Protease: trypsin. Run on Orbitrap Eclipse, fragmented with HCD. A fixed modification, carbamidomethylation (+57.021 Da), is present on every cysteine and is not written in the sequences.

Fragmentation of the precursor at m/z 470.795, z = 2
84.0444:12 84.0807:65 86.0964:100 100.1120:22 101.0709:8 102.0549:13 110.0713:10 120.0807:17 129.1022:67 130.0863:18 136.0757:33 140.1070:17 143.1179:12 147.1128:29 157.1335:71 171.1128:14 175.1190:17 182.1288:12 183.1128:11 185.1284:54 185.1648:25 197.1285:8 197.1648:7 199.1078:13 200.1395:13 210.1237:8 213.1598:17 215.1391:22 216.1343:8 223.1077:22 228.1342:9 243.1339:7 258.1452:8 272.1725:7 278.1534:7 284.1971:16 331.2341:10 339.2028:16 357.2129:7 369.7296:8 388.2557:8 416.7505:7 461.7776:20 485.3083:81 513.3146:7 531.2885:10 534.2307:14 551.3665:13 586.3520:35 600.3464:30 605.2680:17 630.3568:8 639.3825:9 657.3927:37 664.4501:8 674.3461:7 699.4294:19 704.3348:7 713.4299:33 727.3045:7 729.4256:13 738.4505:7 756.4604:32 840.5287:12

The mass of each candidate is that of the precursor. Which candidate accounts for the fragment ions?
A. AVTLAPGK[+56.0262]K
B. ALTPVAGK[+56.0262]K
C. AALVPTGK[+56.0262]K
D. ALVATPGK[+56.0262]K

D, ALVATPGK[+56.0262]K. Matched b and y ions by option: 5 for A, 5 for B, 4 for C and 9 for D.

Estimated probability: 90%
Ion assignments: [(84.0807, "imm K-NH3"), (86.0964, "imm L/I"), (129.1022, "y1-H2O"), (130.0863, "y1-NH3"), (143.1179, "int(VA-CO)"), (147.1128, "y1"), (157.1335, "a2"), (171.1128, "int(VA)"), (185.1284, "b2"), (185.1648, "int(LV-CO)"), (199.1078, "int(TP)"), (213.1598, "int(LV)"), (284.1971, "b3"), (331.2341, "y2"), (339.2028, "int(PGK[+56.0262])"), (369.7296, "y7-H2O 2+"), (388.2557, "y3"), (485.3083, "y4"), (586.3520, "y5"), (639.3825, "y6-H2O"), (657.3927, "y6"), (738.4505, "y7-H2O"), (756.4604, "y7")]